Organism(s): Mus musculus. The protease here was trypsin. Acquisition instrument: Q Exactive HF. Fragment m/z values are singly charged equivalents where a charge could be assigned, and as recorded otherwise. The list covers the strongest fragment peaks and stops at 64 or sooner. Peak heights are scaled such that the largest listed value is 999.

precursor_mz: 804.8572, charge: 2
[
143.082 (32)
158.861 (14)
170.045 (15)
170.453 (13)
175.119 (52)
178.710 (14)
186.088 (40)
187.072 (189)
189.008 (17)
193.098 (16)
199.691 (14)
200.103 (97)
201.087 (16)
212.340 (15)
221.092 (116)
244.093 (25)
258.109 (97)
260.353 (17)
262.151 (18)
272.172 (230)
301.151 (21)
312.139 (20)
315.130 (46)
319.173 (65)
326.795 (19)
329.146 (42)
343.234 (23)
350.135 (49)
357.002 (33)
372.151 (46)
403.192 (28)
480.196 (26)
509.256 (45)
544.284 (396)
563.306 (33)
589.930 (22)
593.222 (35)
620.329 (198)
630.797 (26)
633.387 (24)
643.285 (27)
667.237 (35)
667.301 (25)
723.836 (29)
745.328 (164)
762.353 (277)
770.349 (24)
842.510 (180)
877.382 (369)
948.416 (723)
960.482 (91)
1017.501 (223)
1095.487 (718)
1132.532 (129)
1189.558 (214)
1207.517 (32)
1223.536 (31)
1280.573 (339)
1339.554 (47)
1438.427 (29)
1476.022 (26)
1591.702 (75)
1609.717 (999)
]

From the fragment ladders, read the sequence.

Precursor m/z 804.8572 at 2+ works out to 1607.700 Da neutral mass.

We read the y series from the C-terminus, starting from water plus a proton (19.018):
y1 175.119: +156.101 = R
y2 262.151: +87.032 = S
y3 319.173: +57.022 = G
y5 544.284: +225.111 = a gap that fits P + Q (order open)
y? 762.353: +218.069 = a gap that fits A + M(+15.99), or M + S (order open)
y? 877.382: +115.029 = D
y? 948.416: +71.034 = A
y? 1095.487: +147.071 = F
y? 1223.536: +128.049 = Q
y? 1280.573: +57.037 = G
What remains between the final y ion and the whole peptide (MH+)? 328.13 = residues not identified by this step

The b-ion series, read from the N-terminus, with a start of 1.007 (one proton):
b2 143.082: +142.075 = maybe A + A
b3 200.103: +57.021 = G
b4 329.146: +129.043 = E

Reading, N- to C-terminus: [gap 142.075]GEGQFAD[gap 218.069][gap 225.111]GSR (unresolved stretches are given as masses).

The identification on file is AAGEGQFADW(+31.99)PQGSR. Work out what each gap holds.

AA accounts for the 142.075 gap (calc. 142.074).
W(+31.99) accounts for the 218.069 gap (calc. 218.069).
PQ accounts for the 225.111 gap (calc. 225.111).
The whole peptide comes to 1607.696 Da, against 1607.700 measured.

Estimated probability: 90%
Annotated peaks:
143.082	b2
175.119	y1
186.088	internal-GQ
187.072	internal-GE
200.103	b3
244.093	internal-GEG
258.109	internal-AGE
262.151	y2
301.151	a4
315.130	internal-EGQ
319.173	y3
329.146	b4
372.151	internal-GEGQ
544.284	y5
643.285	b7-H2O
745.328	y6-NH3
762.353	y6
877.382	y7
948.416	y8
1095.487	y9
1223.536	y10
1280.573	y11